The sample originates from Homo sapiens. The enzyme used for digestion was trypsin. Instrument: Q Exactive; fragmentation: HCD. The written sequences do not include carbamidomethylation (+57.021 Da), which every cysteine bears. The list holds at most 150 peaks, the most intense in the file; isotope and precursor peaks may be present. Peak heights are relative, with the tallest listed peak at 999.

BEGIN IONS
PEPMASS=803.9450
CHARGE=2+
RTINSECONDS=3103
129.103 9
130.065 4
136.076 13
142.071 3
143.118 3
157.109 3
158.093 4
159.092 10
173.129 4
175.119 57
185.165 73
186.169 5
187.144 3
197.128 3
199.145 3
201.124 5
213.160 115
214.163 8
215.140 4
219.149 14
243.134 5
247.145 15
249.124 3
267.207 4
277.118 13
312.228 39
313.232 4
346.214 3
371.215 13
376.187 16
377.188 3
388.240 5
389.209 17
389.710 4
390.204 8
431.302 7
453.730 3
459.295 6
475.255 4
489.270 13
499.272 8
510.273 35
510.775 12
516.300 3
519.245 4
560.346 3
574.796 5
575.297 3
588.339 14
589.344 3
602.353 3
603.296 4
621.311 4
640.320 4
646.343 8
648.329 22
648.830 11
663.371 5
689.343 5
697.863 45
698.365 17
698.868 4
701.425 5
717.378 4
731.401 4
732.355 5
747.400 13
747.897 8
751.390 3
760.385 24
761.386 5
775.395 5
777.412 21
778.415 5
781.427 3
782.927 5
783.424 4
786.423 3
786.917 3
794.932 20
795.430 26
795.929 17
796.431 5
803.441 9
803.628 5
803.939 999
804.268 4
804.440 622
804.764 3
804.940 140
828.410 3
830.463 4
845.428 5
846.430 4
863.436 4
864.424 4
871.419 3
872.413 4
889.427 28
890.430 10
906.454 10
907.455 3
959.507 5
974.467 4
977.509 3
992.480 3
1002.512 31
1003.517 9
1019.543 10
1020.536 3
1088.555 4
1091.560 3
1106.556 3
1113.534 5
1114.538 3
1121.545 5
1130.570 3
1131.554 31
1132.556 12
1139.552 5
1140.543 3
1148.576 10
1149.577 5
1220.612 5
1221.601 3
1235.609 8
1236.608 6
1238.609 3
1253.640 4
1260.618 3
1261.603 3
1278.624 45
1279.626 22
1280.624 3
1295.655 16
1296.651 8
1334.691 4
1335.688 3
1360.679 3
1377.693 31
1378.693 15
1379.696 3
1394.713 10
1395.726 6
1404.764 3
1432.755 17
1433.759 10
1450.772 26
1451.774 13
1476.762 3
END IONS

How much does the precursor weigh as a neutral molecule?
Take the m/z, subtract 1.00728, multiply what remains by 2, and you get 1605.875 Da.

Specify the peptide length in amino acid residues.
Residue count: 13.

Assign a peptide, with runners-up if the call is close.
LVVFELENFQGRR, 0.99

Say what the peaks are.
803.939: precursor^2+
804.440: precursor^2+ 13C
804.940: precursor^2+ 13C2
213.160: b2
185.165: a2
175.119: y1
1278.624: y10-17
697.863: y11^2+
312.228: b3
510.273: y8^2+
1377.693: y11-17
1131.554: y9-17
1002.512: y8-17
889.427: y7-17
795.430: precursor-17^2+
760.385: y6-17
1279.626: y10-17 13C
648.329: y10^2+
777.412: y6
794.932: precursor-18^2+
1432.755: b12
389.209: y6^2+
698.365: y11^2+ 13C
795.929: precursor-17^2+ 13C
1295.655: y10
376.187: internal VFE
247.145: internal VF
1378.693: y11-17 13C
219.149: internal VF-28
588.339: b5
277.118: internal FE
489.270: internal VFEL
747.400: y12^2+
371.215: y3-17
1132.556: y9-17 13C
510.775: y8^2+ 13C
648.830: y10^2+ 13C
906.454: y7
1433.759: b12 13C
1019.543: y8
1394.713: y11
890.430: y7-17 13C
1148.576: y9
1003.517: y8-17 13C
499.272: y4-17
646.343: y5-17
214.163: b2 13C
390.204: internal FEL
747.897: y12^2+ 13C
1296.651: y10 13C
431.302: a4
459.295: b4
1395.726: y11 13C
778.415: y6 13C
663.371: y5
186.169: a2 13C
574.796: y9^2+
388.240: y3
1149.577: y9 13C
701.425: b6
796.431: precursor-17^2+ 13C2
243.134: internal EL
761.386: y6-17 13C
689.343: y11-17^2+
475.255: internal VVFE
158.093: y1-17
389.710: y6^2+ 13C
698.868: y11^2+ 13C2
313.232: b3 13C
830.463: b7
215.140: internal EL-28
519.245: internal FELE
516.300: y4
199.145: internal VV
560.346: a5
1476.762: y12-17
1280.624: y10-17 13C2
346.214: internal VVF
453.730: y7^2+
907.455: y7 13C
589.344: b5 13C
157.109: y1-18
249.124: internal FE-28
1404.764: a12
1091.560: b9
575.297: y9^2+ 13C
1130.570: y9-18
1379.696: y11-17 13C2
377.188: internal VFE 13C